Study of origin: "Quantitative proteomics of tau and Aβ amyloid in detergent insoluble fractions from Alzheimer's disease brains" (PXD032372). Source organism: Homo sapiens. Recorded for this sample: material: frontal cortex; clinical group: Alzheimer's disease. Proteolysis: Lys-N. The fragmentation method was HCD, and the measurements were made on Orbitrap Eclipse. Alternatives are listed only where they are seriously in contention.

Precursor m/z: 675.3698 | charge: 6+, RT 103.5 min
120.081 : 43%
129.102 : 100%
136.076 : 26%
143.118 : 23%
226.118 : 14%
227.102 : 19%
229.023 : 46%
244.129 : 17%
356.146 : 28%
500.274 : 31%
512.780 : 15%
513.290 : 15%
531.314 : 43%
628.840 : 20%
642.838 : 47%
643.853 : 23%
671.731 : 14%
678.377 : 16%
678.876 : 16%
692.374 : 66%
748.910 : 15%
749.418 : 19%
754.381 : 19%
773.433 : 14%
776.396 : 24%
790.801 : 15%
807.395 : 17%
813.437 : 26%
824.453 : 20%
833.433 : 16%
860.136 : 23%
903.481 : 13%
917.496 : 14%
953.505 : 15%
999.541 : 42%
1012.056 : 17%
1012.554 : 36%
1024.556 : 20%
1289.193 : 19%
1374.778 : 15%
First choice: KAGPHKEIYPYVIQELRPTLNELGISTPEELGLDKV (0.90)
Modified residues: none | Chemical formula: C184H296N46O56 | Precursor mass error: +0.6 ppm | Backbone bonds with an ion: 9 of 35 | From protein: Cytochrome c oxidase subunit 5A, mitochondrial (COX5A, P20674) | Protein positions: 115-150 | Organism: Homo sapiens | Stretches of unproven order: K1-Y9, P10-Y11, Q14-R17, P18-E22, L23-T27, P28-E29, E30-L31, G32-V36
Peak labels:
ion	m/z
y5	531.314
y7	773.433
y9	999.541
y9^2	500.274
b9	1024.556
b9^2	512.780
b11^2	642.838
b12^2	692.374
b13^2	748.910
b17^2	1012.056
b22^2	1289.193
b3-H2O^2	120.081
precursor^4	1012.554
int. AGP	226.118
int. PEE	356.146
immonium Y	136.076
b13^2 iso1	749.418